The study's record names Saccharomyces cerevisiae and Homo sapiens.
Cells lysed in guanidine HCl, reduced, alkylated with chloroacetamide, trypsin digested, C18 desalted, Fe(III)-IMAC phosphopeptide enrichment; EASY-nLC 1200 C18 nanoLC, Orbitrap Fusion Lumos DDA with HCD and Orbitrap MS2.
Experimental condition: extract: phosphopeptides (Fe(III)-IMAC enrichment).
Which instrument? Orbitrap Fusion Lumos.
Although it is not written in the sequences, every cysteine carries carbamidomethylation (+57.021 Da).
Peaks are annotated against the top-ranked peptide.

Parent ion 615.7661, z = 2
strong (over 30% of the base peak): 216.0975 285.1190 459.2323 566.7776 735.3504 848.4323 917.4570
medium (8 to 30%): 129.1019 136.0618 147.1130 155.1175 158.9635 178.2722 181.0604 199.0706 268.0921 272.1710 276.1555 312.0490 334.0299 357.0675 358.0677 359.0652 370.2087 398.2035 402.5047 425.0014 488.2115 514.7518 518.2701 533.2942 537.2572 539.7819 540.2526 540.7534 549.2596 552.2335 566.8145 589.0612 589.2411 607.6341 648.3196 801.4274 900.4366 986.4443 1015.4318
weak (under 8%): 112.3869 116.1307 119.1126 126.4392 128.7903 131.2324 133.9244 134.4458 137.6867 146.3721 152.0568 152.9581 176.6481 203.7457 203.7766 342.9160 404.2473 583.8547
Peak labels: y1 (147.11) | y2 (276.16) | y3 (404.25) | y4 (533.29) | y5 (648.32) | y6 (735.35) | y7 (848.43) | y8 (1015.43) | b2 (216.10) | y1-H2O (129.10) | y8-H3PO4 (917.46) | y8-H3PO4^2+ (459.23) | b2-NH3 (199.07) | b3-H3PO4 (285.12) | b4-H3PO4 (398.20) | b9-H3PO4 (986.44) | p-H3PO4^2+ (566.78)
Proposed sequence: SQS[Phospho]ISDEKEK
ID confidence: 0.99
Mods: phosphorylation on S3; Elemental formula: C46H80N13O24P; Calculated monoisotopic mass: 1229.5177 Da; Cleavages seen: 8 of 9; Measured neutral mass: 1229.518 Da